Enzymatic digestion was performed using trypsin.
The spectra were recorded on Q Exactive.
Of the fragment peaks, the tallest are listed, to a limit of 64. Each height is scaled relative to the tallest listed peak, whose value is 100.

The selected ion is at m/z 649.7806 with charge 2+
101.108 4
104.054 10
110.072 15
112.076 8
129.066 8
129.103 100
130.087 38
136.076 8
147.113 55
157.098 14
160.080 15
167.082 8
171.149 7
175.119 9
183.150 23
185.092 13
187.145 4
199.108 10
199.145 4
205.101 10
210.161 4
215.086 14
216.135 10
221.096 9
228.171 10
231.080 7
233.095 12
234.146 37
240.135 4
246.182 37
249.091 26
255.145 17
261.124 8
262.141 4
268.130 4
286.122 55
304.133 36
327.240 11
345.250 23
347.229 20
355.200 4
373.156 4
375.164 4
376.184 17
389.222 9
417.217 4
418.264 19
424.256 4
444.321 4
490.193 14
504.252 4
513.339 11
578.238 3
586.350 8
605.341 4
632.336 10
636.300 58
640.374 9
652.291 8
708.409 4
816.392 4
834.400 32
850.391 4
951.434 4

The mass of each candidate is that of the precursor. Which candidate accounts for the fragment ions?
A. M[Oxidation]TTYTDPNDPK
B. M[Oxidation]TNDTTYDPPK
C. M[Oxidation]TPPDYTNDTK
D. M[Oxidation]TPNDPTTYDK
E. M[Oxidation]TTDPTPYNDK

Choice E, M[Oxidation]TTDPTPYNDK. Matched b and y ion counts: 2 for A, 2 for B, 2 for C, 3 for D and 6 for E.

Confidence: 0.99
Fragment assignments: Imm-K (101.11); Imm-M (104.05); y1-H2O (129.10); y1-NH3 (130.09); Imm-Y (136.08); y1 (147.11); b2-CH4SO (185.09); a2 (221.10); b2-H2O (231.08); b2 (249.09); y2 (262.14); int. PYN (375.16); y3 (376.18); int. PYND (490.19); y5 (636.30); y7-H2O (816.39); y7 (834.40)